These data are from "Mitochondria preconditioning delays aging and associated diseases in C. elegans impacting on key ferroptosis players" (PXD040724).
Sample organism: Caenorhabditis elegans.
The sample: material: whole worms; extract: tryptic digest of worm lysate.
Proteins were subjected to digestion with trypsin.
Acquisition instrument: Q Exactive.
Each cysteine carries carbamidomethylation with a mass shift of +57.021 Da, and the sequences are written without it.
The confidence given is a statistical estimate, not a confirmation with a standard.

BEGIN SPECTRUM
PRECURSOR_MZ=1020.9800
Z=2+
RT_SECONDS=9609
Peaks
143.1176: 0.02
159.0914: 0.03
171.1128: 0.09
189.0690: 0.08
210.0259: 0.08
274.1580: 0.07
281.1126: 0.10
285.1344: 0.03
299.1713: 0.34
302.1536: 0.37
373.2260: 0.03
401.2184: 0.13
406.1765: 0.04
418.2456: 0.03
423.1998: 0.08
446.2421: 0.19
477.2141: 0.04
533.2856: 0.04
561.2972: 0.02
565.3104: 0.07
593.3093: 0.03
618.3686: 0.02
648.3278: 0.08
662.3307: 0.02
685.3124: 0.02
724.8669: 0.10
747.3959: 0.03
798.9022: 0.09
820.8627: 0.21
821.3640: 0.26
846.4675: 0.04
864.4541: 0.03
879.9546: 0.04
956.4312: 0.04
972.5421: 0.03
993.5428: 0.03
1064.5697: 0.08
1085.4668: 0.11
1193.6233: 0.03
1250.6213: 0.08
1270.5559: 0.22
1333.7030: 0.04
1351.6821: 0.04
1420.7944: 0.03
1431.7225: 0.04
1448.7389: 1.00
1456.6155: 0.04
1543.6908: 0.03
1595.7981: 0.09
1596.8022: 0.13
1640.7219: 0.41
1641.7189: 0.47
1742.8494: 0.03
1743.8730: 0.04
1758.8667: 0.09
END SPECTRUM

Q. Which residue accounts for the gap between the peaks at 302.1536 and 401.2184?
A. The residue mass of valine (V) is 99.0684, which matches the gap of 99.0648.

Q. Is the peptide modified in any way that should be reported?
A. No, nothing to report.

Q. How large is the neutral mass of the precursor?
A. 2039.945 Da; that is (m/z − 1.00728) times 2.

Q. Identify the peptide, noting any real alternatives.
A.
  MGIVPSWGGAEYMEGIMGR, 0.90

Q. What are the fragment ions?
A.
imm(W)	159.0914
b2	189.0690
a3	274.1580
b3	302.1536
a4	373.2260
b4	401.2184
y5	533.2856
y6	662.3307
y15^2	820.8627
y15^2 13C	821.3640
y8	956.4312
y9	1085.4668
y12	1270.5559
y13	1456.6155
y15	1640.7219
y15 13C	1641.7189
Probably co-isolated: AVQFFPTGEAFVVSSIEGR, 2+, precursor 1021.02. Ions: b2 171.1128, b3 299.1713, b4 446.2421, y5 561.2972, b5 593.3093, y6 648.3278, y7 747.3959, y8 846.4675, y10 1064.5697, y13 1351.6821, y14 1448.7389, y15 1595.7981